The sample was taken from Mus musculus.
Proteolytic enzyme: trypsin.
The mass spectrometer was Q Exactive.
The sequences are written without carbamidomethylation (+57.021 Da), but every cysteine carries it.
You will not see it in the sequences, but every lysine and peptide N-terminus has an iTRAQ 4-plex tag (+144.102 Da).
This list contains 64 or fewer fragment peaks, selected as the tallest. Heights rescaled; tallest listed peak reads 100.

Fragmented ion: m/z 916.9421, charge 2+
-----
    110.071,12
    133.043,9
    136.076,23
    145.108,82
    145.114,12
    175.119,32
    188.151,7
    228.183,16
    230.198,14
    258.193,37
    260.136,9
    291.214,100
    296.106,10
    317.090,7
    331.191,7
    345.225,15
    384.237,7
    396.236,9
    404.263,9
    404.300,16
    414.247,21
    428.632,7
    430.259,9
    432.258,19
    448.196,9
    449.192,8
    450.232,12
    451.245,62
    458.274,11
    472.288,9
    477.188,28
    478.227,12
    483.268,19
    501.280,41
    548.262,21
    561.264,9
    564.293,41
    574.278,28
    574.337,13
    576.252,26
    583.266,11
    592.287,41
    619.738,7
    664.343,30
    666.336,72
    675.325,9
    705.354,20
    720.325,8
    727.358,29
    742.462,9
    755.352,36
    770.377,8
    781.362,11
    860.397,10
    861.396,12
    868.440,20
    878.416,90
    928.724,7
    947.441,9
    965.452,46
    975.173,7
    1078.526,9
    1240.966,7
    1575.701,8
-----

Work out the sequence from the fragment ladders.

The uncharged mass of the precursor at m/z 916.9421 (2+) is 1831.870 Da.

In the y series, reading runs from the C-terminus and begins at water plus a proton (19.018):
y1 291.214: +272.196 = K(+144.10)
y2 451.245: +160.031 = C(+57.02)
y4 666.336: +215.091 = a gap (could be N + T, or Q + S, in either order)
y5 781.362: +115.026 = D
y6 878.416: +97.054 = P
y7 965.452: +87.036 = S
y8 1078.526: +113.074 = L/I
y? 1575.701: +497.175 = a stretch of undetermined residues
Gap between the last y ion and the whole peptide (MH+): 257.18 = L/I with the terminal +144.10

The b series is read from the N-terminus and starts from a proton (1.007):
b1 258.193: +257.186 = L/I with the terminal +144.10
b2 345.225: +87.032 = S
b3 432.258: +87.033 = S
b4 592.287: +160.029 = C(+57.02)
b5 755.352: +163.065 = Y
b6 868.440: +113.088 = L/I

Partial sequence: LSSCYLSPD[gap 215.091]CK. L stands for leucine or isoleucine, which have the same mass.

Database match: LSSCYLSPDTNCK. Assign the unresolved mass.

215.091 Da is TN, whose residues add up to 215.091.
Whole peptide: calculated 1831.869 Da, measured 1831.870.

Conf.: confident, 99%
Explained peaks:
133.043	immonium C(cam)
136.076	immonium Y
145.108	intact tag
230.198	a1
258.193	b1
291.214	y1
345.225	b2
404.263	a3
414.247	b3-H2O
432.258	b3
451.245	y2
548.262	y3-NH3
564.293	a4
574.278	b4-H2O
592.287	b4
666.336	y4
727.358	a5
755.352	b5
781.362	y5
860.397	y6-H2O
861.396	y6-NH3
868.440	b6
878.416	y6
947.441	y7-H2O
965.452	y7
1078.526	y8
1575.701	y12